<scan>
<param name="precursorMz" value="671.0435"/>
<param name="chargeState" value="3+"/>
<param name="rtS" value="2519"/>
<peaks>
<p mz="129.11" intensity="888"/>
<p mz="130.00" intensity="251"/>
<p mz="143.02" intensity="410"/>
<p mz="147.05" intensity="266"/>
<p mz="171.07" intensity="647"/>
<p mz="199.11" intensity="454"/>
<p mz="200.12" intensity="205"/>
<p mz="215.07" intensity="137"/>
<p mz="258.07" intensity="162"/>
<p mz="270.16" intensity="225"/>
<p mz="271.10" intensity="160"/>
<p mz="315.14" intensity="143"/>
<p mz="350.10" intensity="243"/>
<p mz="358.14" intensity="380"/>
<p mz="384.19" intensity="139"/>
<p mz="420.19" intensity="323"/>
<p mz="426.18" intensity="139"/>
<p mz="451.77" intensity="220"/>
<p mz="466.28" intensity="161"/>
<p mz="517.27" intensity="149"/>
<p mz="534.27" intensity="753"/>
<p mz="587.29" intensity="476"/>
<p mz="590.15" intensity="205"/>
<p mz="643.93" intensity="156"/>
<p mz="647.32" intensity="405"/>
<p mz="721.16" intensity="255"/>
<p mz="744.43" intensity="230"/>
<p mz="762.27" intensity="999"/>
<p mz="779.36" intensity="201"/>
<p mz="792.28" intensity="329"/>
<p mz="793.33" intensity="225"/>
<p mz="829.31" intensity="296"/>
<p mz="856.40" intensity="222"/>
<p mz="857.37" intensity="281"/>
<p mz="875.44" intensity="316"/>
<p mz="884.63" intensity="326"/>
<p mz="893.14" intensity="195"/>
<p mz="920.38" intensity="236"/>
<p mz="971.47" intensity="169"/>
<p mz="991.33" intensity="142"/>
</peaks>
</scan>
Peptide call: IIQAVSLNENVQLNKAEK (prob. 90%)
Modified residues: none
Mass error: -1.1 ppm
Explained intensity: 25%
Backbone bonds with an ion: 6 of 17
Neutral mass: 2010.109 Da
Residues whose order the peaks leave open: V5-L7, E9-E17
Identified fragments:
147.05 y1
587.29 y10²⁺
643.93 y11²⁺
829.31 y15²⁺
893.14 y16²⁺
426.18 b4
129.11 y1-H2O
258.07 y2-H2O
199.11 a2

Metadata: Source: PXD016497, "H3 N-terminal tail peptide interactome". Biological source: Xenopus laevis. Experimental condition: material: egg extract; extract: biotinylated H3.3 N-terminal tail peptide pull-down, streptavidin beads. The proteins were cleaved with trypsin. Instrument and fragmentation method: Orbitrap Fusion, HCD. MS2 resolution: low (0.5 m/z tolerance).